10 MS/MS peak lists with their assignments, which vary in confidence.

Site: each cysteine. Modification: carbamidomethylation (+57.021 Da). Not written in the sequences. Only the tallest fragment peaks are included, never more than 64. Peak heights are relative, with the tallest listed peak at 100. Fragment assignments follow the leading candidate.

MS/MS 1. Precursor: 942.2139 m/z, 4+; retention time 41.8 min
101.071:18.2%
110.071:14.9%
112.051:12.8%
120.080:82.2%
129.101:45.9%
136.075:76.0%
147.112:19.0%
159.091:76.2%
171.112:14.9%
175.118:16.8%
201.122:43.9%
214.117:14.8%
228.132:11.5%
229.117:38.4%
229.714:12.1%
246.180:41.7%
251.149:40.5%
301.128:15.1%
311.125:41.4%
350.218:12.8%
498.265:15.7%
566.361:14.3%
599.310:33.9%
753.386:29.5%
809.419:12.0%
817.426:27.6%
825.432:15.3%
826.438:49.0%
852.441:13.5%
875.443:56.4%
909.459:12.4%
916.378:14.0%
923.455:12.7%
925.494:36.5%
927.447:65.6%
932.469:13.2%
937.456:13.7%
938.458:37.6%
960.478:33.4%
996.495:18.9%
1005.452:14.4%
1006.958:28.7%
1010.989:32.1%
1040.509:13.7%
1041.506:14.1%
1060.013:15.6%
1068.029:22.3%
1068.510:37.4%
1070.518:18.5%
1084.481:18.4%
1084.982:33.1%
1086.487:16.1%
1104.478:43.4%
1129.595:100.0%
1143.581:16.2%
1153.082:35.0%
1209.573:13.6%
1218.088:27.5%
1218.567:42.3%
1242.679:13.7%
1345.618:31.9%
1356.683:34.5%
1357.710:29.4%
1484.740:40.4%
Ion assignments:
101.071,imm(Q)
110.071,imm(H)
120.080,imm(F)
129.101,y1-H2O
136.075,imm(Y)
147.112,y1
159.091,imm(W)
171.112,int. LG
201.122,int. SL
214.117,b2
228.132,int. LN
246.180,y2
301.128,int. NW
498.265,y4
599.310,y5
809.419,y7-NH3
826.438,y7
916.378,b9-H2O
923.455,y17-NH3²⁺
925.494,y8
937.456,parent-H2O⁴⁺
960.478,y18²⁺
1068.029,y20²⁺
1086.487,b11-H2O
1129.595,y10
1209.573,y22-NH3²⁺
1218.088,y22²⁺
1242.679,y11
Proposed peptide: VNQEM[Oxidation]TGASLGLLNWNTGNTYGANLGFVNLTHDVK as its M+1 isotope, probability 0.60; VNQEM[Oxidation]TGASLGLLNWN[Deamidated]TGNTYGANLGFVNLTHDVK, probability 0.10; VNQEM[Oxidation]TGASLGLLNWNTGNTYGAN[Deamidated]LGFVNLTHDVK, probability 0.10; VNQEM[Oxidation]TGASLGLLN[Deamidated]WNTGNTYGANLGFVNLTHDVK, probability 0.05
Deamidation and a 13C precursor both add about 1 Da.

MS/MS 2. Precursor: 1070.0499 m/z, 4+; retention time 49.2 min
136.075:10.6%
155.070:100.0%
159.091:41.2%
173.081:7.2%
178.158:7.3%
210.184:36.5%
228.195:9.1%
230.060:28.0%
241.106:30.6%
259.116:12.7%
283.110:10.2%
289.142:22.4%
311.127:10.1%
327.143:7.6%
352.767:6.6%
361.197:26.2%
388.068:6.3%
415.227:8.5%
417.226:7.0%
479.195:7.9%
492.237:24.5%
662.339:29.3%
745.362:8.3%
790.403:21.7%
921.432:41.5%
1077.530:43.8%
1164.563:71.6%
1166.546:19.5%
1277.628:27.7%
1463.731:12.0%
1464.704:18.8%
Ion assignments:
136.075,imm(Y)
159.091,imm(W)
283.110,a2
361.197,y2
479.195,b4-H2O
492.237,y3
662.339,y5
790.403,y6
921.432,y7
1077.530,y9
1164.563,y10
1277.628,y11
1463.731,y12
Proposed peptide: M[Oxidation]YSVSLINAHFWLATIGTVLYIVAMWISGVMQGLMWR as its M+3 isotope, probability 0.50; MYSVSLIN[Deamidated]AHFWLATIGTVLYIVAM[Oxidation]WISGVMQGLMWR as its M+2 isotope, probability 0.15; MYSVSLINAHFWLATIGTVLYIVSMWISGVMQGLMWR as its M+3 isotope, probability 0.10; MYSVSLINAHFWLATIGTVLYIVAM[Oxidation]WISGVMQGLMWR as its M+3 isotope, probability 0.10

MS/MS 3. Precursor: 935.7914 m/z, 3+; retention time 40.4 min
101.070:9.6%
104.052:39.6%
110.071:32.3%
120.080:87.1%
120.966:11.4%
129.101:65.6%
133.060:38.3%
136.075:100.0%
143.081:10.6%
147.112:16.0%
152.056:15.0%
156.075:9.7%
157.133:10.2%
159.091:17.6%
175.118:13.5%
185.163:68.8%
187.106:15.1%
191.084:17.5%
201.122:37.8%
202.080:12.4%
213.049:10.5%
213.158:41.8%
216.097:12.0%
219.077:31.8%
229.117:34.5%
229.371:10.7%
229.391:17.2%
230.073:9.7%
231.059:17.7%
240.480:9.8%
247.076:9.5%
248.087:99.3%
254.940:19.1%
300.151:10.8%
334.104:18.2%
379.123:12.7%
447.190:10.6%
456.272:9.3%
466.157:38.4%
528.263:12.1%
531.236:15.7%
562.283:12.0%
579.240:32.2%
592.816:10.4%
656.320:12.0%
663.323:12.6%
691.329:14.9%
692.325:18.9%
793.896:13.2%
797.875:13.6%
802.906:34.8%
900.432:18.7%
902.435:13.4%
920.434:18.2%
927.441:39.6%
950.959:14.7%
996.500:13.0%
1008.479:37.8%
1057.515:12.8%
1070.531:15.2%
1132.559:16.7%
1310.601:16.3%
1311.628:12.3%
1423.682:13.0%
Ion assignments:
101.070,imm(Q)
104.052,imm(M)
110.071,imm(H)
133.060,y1
136.075,imm(Y)
185.163,a2
187.106,int. SV
191.084,int. SM-CO
201.122,int. IS
213.158,b2
216.097,int. SQ
219.077,int. SM
230.073,y2-H2O
231.059,y2-NH3
247.076,int. MD
248.087,y2
334.104,int. SMD
379.123,y3
447.190,int. LSMD
466.157,y4
562.283,b5
579.240,y5
691.329,b6
692.325,y6
900.432,b16²⁺
950.959,b17²⁺
1057.515,b19²⁺
Proposed peptide: VLYDAEISQIHQSVTDTNVILSMDN, probability 0.90
Elemental formula: C120H193N31O44S
Explained intensity: 52%
Stretches of unproven order: V1-L2, Y3-A5, I7-D16, N18-V19

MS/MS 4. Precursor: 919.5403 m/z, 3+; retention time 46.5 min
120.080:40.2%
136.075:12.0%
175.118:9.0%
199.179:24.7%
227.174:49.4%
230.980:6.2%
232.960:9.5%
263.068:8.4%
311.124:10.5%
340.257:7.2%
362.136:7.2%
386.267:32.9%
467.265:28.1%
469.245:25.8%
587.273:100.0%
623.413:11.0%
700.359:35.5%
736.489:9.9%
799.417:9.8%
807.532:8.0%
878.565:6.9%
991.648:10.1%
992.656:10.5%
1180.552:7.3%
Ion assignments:
120.080,imm(F)
175.118,y1
199.179,a2
227.174,b2
340.257,b3
587.273,y5
700.359,y6
736.489,b7
799.417,y7
1180.552,y10
Proposed peptide: LLIPSIVLIIAALLMSM[Oxidation]FVIPEGER as its M+2 isotope, probability 0.80; LLIPSIVLIIAALLM[Oxidation]SMFVIPEGER as its M+2 isotope, probability 0.10
Too few site-determining ions to place the modification firmly.

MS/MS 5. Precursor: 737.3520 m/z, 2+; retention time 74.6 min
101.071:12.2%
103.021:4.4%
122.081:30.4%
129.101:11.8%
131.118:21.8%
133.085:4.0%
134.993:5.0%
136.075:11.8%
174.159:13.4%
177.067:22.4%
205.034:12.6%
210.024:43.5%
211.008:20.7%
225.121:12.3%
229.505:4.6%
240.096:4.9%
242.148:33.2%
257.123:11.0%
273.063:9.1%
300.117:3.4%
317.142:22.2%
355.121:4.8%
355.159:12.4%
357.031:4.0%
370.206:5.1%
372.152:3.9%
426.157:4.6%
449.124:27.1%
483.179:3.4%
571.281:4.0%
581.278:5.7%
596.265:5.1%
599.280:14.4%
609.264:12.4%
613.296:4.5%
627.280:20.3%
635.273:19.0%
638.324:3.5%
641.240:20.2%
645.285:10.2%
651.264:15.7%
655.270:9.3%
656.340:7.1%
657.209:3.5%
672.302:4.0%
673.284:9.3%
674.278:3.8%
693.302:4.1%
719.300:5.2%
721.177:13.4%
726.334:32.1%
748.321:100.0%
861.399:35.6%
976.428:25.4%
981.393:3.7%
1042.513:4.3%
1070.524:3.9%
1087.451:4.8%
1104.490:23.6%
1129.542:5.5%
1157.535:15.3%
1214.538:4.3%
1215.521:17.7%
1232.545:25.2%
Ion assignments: nothing assigned
Proposed peptide: no peptide assigned

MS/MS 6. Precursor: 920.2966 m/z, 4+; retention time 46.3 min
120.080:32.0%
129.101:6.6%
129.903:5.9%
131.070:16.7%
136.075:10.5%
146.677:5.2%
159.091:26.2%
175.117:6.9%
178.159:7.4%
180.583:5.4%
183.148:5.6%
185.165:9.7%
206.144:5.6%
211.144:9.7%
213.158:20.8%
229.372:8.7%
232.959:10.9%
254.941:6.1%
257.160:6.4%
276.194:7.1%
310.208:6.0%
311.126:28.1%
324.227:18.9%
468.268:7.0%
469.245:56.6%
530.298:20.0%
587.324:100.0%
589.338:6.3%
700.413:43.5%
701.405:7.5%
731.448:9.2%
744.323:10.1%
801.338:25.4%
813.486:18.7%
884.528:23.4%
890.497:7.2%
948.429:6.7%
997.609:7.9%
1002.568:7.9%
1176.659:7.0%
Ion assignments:
120.080,imm(F)
136.075,imm(Y)
175.117,y1
183.148,int. LP-CO
185.165,a2
211.144,int. LP
213.158,b2
257.160,int. QK
310.208,b3
324.227,int. LPI
530.298,y5
587.324,y6
700.413,y7
731.448,int. PIIIFF
813.486,y8
884.528,y9
997.609,y10
Proposed peptide: VLPIIIFFSALISALYYLGVMQKVIALIGGGIQR as its M+1 isotope, probability 0.90
Elemental formula: C178H290N40O41S
Explained intensity: 55%
Stretches of unproven order: V1-L2, I4-V24, G30-Q33

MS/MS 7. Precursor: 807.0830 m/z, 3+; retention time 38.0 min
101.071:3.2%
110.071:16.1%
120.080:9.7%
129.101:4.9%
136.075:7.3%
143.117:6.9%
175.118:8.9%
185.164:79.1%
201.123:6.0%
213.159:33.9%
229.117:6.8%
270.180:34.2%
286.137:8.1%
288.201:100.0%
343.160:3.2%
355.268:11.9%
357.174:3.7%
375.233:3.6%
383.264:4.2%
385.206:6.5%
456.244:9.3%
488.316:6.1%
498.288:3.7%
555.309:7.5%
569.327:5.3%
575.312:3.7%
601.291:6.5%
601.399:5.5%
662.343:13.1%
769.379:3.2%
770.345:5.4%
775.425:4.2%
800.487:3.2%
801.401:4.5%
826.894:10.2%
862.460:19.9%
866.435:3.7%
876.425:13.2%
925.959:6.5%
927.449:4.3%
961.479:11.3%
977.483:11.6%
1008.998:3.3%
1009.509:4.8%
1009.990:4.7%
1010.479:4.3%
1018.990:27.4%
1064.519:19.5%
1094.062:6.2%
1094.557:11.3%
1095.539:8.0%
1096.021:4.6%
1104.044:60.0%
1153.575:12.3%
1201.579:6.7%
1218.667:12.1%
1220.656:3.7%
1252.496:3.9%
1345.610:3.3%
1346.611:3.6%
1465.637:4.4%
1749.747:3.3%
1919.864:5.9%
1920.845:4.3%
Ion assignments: nothing assigned
Proposed peptide: unknown

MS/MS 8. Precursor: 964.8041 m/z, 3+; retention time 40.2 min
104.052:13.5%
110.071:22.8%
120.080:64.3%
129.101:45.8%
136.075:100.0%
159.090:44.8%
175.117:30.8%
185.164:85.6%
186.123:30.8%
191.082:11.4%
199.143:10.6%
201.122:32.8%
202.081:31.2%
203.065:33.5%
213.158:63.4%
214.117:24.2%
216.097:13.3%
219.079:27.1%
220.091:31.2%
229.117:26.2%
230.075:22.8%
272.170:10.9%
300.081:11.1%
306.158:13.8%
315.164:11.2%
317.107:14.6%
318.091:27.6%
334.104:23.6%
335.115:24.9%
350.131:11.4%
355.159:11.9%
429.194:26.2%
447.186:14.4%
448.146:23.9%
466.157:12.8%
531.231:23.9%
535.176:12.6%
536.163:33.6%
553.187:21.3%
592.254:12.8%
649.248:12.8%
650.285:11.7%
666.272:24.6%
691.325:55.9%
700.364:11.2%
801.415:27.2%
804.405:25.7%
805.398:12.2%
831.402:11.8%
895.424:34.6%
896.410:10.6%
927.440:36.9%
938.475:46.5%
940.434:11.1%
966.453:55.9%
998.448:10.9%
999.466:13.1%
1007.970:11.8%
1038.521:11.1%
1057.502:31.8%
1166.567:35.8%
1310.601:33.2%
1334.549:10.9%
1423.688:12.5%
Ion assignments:
104.052,imm(M)
110.071,imm(H)
136.075,imm(Y)
185.164,a2
186.123,int. NV-CO
191.082,int. SM-CO
201.122,int. IS
202.081,y2-H2O
203.065,y2-NH3
213.158,b2
214.117,int. NV
216.097,int. SQ
219.079,int. SM
220.091,y2
230.075,int. DN
315.164,int. QSV
317.107,y3-H2O
318.091,y3-NH3
334.104,int. SMD
335.115,y3
350.131,int. YDA
429.194,int. DAEI
447.186,int. LSMD
448.146,y4-H2O
466.157,y4
535.176,y5-H2O
536.163,y5-NH3
553.187,y5
649.248,y6-NH3
666.272,y6
691.325,b6
804.405,b7
999.466,b18-NH3²⁺
1007.970,b18²⁺
1057.502,b19²⁺
Proposed peptide: VLYDAEISQIHQSVTDTNVILSMDNS, probability 0.90
Elemental formula: C123H198N32O46S
Explained intensity: 59%
Stretches of unproven order: V1-L2, Y3-E6, S8-N18, N25-S26

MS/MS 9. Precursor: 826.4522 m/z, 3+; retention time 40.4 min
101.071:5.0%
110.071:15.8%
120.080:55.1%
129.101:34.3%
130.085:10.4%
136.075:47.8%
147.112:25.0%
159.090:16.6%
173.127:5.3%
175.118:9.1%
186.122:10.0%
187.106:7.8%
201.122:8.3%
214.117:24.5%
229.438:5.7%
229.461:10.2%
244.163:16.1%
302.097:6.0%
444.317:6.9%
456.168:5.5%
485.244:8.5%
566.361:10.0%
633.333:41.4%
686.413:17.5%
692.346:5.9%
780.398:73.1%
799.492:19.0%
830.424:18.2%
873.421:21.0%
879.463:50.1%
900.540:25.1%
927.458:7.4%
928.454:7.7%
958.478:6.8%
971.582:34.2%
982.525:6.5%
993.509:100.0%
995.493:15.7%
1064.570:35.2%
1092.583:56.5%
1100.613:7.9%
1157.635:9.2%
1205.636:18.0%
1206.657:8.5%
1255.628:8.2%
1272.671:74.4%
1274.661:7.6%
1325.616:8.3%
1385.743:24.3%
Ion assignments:
101.071,imm(Q)
120.080,b2-NH3²⁺
129.101,y1-H2O
130.085,y1-NH3
136.075,imm(Y)
147.112,y1
186.122,int. VN-CO
214.117,int. VN
302.097,int. N[Deamidated]GE
444.317,y4
633.333,b5
686.413,y6
780.398,b6
799.492,y7
879.463,b7
900.540,y8
971.582,y9
993.509,b8
1092.583,b9
1100.613,y10
1157.635,y11
1205.636,b10
1255.628,y12-NH3
1272.671,y12
1385.743,y13
Proposed peptide: RVVYDFVNVIN[Deamidated]GEATLNQALIK, probability 0.90
Elemental formula: C112H181N29O34
Explained intensity: 75%
Stretches of unproven order: R1-D5, N17-Q18, A19-I21

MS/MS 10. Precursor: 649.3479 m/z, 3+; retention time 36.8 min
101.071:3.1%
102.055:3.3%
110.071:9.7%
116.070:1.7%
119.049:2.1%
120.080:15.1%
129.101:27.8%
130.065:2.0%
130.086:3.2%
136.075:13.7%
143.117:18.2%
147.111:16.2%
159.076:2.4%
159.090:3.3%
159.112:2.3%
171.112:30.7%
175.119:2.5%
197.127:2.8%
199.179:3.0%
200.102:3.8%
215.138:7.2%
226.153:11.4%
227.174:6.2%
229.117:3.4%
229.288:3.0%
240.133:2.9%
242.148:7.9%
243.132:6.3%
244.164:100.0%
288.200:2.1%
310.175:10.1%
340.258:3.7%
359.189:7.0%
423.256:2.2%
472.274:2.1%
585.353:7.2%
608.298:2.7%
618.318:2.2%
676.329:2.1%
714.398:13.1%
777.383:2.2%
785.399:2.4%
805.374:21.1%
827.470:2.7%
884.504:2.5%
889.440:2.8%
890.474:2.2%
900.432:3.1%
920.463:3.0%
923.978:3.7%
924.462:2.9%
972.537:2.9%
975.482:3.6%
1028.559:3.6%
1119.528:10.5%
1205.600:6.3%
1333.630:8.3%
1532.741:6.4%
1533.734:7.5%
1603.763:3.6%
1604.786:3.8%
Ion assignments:
101.071,imm(Q)
102.055,imm(E)
129.101,y1-H2O
130.086,y1-NH3
143.117,a2
147.111,y1
171.112,b2
199.179,int. II-CO
200.102,int. AQ
215.138,int. IE-CO
226.153,y2-H2O
227.174,int. II
229.117,int. ID
242.148,b3
243.132,int. IE
244.164,y2
359.189,y3
472.274,y4
585.353,y5
714.398,y6
777.383,a8
805.374,b8
884.504,y8
923.978,y18²⁺
975.482,b10
1028.559,y10
1119.528,b12
Proposed peptide: VAAQQGVELGSGIEIIDPK and a sodium ion in place of a proton (+21.982 Da), position not fixed by the fragments, probability 0.90

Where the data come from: The sample material stems from Vibrio cholerae O1 biovar El Tor str. N16961. Conditions of this sample: material: cell lysate immunoprecipitate; genotype: wild type with empty vector control; treatment: anti-FLAG pull-down; medium: LB; time: mid-log phase. Peptides were produced with trypsin as the protease. Mass spectrometer Q Exactive Plus, fragmentation HCD.